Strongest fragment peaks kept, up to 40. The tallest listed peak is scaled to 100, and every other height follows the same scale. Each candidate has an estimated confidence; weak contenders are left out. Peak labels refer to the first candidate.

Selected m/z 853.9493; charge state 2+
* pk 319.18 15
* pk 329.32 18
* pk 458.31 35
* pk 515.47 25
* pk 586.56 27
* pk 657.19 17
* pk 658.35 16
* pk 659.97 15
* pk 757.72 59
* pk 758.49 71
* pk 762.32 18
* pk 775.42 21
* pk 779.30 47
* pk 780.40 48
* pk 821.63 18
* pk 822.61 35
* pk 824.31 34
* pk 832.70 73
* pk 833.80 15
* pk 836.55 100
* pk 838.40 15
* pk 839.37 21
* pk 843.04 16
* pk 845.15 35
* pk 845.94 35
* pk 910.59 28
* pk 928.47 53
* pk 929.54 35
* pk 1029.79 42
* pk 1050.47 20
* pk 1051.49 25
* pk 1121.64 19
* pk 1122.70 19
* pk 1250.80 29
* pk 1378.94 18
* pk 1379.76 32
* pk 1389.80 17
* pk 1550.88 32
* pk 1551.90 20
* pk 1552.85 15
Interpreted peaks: 319.18 -> y3, 779.30 -> y7, 1050.47 -> y9, 1121.64 -> y10, 1378.94 -> y12, 329.32 -> b1, 458.31 -> b2, 586.56 -> b3, 657.19 -> b4, 758.49 -> b5, 928.47 -> b6, 762.32 -> y7-NH3, 910.59 -> b6-H2O, 845.15 -> precursor-H2O++, 929.54 -> b6 13C
Top hit: (+229.16)-VEQATK(+42.01)PSFESGR
Confidence: 99%
PTMs: a TMT 6/10/11-plex tag on the N-terminus and acetylation on K6 | Formula: C71[13C]4H120N19[15N]O25 | Precursor mass error: +0.1 ppm | Share of listed intensity explained: 37% | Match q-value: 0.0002 | Protein's organism: Homo sapiens | Measured neutral mass: 1705.884 Da | Residues the ladder does not order: P7-E10, S11-R13

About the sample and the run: Species: Homo sapiens. Cell lysates digested, acetyl-lysine peptides enriched with an antibody, TMT-10plex labelled with a pooled bridge channel, analysed by LC-MS/MS on an Orbitrap Fusion. The sample: material: cells; health: high grade serous ovarian cancer; extract: acetyl-lysine peptide enrichment (acetylome); multiplexed conditions: cell line pairs (platinum-sensitive and resistant), carboplatin 8 h, 24 h or vehicle, plus bridge channel. The protein sample was treated with trypsin for digestion. Instrument and fragmentation method: Orbitrap Fusion, CID. Fragment tolerance: 0.5 m/z.